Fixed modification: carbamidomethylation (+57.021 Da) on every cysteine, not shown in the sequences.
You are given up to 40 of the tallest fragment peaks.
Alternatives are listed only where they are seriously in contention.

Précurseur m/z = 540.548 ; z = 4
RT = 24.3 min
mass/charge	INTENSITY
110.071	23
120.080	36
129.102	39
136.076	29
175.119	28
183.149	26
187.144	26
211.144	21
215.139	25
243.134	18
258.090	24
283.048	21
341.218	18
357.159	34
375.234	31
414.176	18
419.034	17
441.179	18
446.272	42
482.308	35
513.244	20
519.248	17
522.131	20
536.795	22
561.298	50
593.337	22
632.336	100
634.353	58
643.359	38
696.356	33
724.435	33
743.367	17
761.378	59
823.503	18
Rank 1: KFEAGVVKDPITIEADATVR (0.90)
Chemical formula: C96H159N25O31
Calculated monoisotopic mass: 2158.1634 Da
Intensity explained: 56%
Measured neutral mass: 2158.163 Da
Fragment assignments:
imm F: 120.080
y1+: 175.119
int. PI-CO: 183.149
int. IT-CO: 187.144
int. PI: 211.144
int. IT: 215.139
int. IE: 243.134
y3+: 375.234
y4+: 446.272
y5+: 561.298
b6+: 632.336
b12-H2O++: 634.353
b12++: 643.359
y7-H2O+: 743.367
y7+: 761.378
Likely co-fragmented peptide: CPVEIPPIR (2+), giving b2+ 258.090, b3+ 357.159, y4+ 482.308, y6+ 724.435, y7+ 823.503

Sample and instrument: Conditions of this sample: material: biological traces on historical clothing; extract: SDS-PAGE single band, trypsin digest. Proteins were proteolysed with trypsin. Mass spectrometer used: Orbitrap Astral.